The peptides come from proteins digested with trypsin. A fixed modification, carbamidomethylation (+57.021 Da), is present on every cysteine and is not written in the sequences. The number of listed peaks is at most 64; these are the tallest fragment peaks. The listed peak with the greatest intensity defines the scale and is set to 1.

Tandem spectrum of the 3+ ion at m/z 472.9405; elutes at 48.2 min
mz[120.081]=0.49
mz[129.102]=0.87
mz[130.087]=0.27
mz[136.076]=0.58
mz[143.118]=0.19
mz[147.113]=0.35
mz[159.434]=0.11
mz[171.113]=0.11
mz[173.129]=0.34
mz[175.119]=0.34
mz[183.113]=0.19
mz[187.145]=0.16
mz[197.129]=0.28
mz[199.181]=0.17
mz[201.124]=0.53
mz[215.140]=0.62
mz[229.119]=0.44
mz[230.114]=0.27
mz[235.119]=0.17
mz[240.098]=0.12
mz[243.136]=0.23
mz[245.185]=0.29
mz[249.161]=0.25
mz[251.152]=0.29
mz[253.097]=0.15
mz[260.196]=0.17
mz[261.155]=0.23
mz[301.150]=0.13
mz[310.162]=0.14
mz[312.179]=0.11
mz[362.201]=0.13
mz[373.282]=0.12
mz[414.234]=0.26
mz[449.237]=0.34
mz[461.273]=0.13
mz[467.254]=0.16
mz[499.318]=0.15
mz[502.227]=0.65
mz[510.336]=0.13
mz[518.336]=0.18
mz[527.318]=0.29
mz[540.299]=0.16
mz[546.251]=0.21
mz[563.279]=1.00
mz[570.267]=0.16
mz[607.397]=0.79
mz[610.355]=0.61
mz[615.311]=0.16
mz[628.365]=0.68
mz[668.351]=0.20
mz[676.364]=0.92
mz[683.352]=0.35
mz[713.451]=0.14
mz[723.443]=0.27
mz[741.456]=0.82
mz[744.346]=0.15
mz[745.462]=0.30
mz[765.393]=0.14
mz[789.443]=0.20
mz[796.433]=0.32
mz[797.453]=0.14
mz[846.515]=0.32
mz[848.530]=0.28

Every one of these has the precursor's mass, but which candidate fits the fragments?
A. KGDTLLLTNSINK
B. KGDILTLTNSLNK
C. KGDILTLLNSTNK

Which one? C, KGDILTLLNSTNK.

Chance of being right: 0.99
Peak assignments:
129.102 → y1-H2O
130.087 → y1-NH3
147.113 → y1
261.155 → y2
301.150 → b3
362.201 → y3
414.234 → b4
449.237 → y4
527.318 → b5
546.251 → y5-NH3
563.279 → y5
610.355 → b6-H2O
628.365 → b6
676.364 → y6
713.451 → a7
723.443 → b7-H2O
741.456 → b7
789.443 → y7
Likely co-fragmented peptide: TRDELEVIHLIEEHR, 4+, precursor 473.00. Ions: y1 175.119, y2 312.179, b4 502.227, y4 570.267, b5 615.311, y6 796.433